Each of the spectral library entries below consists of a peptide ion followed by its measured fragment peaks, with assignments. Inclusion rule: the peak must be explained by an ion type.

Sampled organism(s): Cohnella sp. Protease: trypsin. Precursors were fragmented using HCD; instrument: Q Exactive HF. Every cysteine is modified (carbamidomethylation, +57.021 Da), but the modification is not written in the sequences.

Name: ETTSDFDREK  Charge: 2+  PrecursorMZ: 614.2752
102.055 / 7.2 "a1"
129.102 / 23.2 "y1-H2O"
130.087 / 8.7 "y1-NH3"
147.113 / 17.3 "y1"
203.103 / 18.2 "a2"
213.087 / 24.2 "b2-H2O"
231.099 / 15.1 "b2"
314.135 / 12.9 "b3-H2O"
432.260 / 16.2 "y3"
448.710 / 11.1 "y7++"
490.228 / 10.2 "y8-H2O++"
499.233 / 36.8 "y8++"
547.282 / 12.8 "y4"
549.758 / 17.9 "y9++"
605.272 / 100.0 "precursor-H2O++"
694.351 / 27.6 "y5"
809.377 / 25.5 "y6"
896.408 / 33.9 "y7"
997.459 / 33.1 "y8"
Probability: 99%

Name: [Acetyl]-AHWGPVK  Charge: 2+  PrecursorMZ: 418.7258
110.072 / 51.5 "imm H"
129.102 / 66.4 "y1-H2O"
130.086 / 55.5 "y1-NH3"
147.113 / 75.9 "y1"
223.119 / 8.6 "a2"
233.104 / 50.5 "b2-H2O"
251.114 / 28.9 "b2"
324.145 / 10.1 "int. HW"
343.234 / 17.8 "y3"
362.202 / 68.8 "y6++"
381.168 / 6.8 "int. HWG"
400.257 / 33.3 "y4"
409.720 / 57.2 "precursor-H2O++"
440.232 / 11.8 "int. WGPV"
476.204 / 28.4 "b4-H2O"
494.216 / 11.7 "b4"
586.334 / 100.0 "y5"
Probability: 90%